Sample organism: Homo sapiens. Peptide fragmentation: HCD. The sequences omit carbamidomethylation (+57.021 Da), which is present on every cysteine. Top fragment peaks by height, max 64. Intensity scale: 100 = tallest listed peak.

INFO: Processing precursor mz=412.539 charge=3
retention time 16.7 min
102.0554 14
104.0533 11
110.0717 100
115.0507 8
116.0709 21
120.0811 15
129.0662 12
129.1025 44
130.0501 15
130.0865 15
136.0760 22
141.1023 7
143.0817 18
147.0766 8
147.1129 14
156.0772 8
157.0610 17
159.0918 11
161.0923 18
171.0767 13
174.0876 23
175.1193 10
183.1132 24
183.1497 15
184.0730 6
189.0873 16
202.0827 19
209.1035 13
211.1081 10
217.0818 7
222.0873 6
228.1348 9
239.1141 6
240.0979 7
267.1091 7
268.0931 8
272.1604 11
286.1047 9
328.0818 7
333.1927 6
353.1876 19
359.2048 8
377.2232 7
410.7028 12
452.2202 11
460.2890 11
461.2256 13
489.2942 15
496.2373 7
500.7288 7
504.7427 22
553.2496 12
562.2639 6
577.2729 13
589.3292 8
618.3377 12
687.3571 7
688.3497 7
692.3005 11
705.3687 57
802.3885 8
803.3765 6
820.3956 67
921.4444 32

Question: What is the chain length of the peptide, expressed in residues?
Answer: The peptide is 10 residues long.

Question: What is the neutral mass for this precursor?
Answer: That works out to 1234.595 Da: (m/z − 1.00728) × 3.

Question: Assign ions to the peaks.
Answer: 820.3956 [y6], 705.3687 [y5], 129.1025 [y1-18], 921.4444 [y7], 504.7427 [y8^2], 353.1876 [y5^2], 489.2942 [y3], 130.0865 [y1-17], 102.0554 [immonium E], 147.1129 [y1], 461.2256 [y7^2], 553.2496 [y9-17^2], 618.3377 [y4], 410.7028 [y6^2], 159.0918 [immonium W], 211.1081 [b2-17], 228.1348 [b2], 802.3885 [y6-18], 687.3571 [y5-18], 688.3497 [y5-17], 803.3765 [y6-17], 333.1927 [y2]

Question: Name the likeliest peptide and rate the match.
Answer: INSTDSERWK 99%

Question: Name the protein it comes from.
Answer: Transmembrane protein adipocyte-associated 1 (TPRA1, Q86W33), residues 360 to 369.

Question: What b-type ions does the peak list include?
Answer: b2.

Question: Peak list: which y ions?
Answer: y1, y2, y3, y4, y5, y6, y7 and y8.